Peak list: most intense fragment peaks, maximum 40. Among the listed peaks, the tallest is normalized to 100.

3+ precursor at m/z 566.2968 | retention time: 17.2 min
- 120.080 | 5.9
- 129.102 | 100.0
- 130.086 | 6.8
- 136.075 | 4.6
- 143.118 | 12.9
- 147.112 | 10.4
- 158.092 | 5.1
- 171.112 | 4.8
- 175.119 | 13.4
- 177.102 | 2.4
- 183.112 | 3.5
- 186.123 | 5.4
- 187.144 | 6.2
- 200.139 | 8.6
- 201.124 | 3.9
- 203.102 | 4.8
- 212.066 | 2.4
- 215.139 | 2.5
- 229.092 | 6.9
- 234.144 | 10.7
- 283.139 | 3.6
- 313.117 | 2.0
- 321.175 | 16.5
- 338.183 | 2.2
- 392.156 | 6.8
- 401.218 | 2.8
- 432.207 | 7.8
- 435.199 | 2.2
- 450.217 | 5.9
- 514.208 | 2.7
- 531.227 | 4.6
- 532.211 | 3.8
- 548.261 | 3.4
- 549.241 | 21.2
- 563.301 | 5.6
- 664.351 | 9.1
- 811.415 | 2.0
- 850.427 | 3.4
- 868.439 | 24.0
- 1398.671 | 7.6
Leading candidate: VAKTEDGKGFTIESSK
Estimated confidence: 99%
Modified residues: none
Share of listed intensity explained: 65%
Bonds covered: 10 of 15
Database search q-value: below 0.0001
Species: Priestia megaterium
Observed mass: 1695.869 Da
Ions assigned: 147.11 y1+, 234.14 y2+, 321.18 y3+, 450.22 y4+, 563.30 y5+, 664.35 y6+, 811.42 y7+, 868.44 y8+, 1398.67 y13+, 171.11 b2+, 129.10 y1-H2O+, 130.09 y1-NH3+, 432.21 y4-H2O+, 850.43 y8-H2O+, 143.12 a2+, 120.08 imm F

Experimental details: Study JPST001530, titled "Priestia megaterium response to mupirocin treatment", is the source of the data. Sample source (organism): Priestia megaterium NBRC 15308 = ATCC 14581. Experimental condition: strain: NBRC 15308 (ATCC 14581). Digestion enzyme: trypsin. The instrument used was Q Exactive.